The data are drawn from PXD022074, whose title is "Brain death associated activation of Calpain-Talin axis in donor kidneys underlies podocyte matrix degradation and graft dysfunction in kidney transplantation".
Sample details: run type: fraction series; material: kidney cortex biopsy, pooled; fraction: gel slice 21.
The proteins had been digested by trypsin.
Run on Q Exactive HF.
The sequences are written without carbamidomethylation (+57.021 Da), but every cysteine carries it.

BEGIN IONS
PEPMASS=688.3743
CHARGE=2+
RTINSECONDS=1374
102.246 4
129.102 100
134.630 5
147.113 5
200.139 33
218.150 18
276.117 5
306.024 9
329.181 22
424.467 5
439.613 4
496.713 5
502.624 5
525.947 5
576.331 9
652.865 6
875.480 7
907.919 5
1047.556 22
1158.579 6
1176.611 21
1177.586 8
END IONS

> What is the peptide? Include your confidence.
AKETADAITKEAK
How sure: high
Competing matches: none

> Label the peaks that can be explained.
129.10: y1-H2O
147.11: y1
200.14: b2
218.15: y2
329.18: b3
576.33: y5
652.87: y12²⁺
875.48: y8
1047.56: y10
1158.58: b11
1176.61: y11

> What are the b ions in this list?
b2, b3 and b11.

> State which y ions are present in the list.
y1, y2, y5, y8, y10, y11 and y12.

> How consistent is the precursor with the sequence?
The calculated m/z comes out at 688.3750, for an error of -1.0 ppm.

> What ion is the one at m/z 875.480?
The signal at m/z 875.480 corresponds to y8, namely the last 8 residues (DAITKEAK), charge 1+.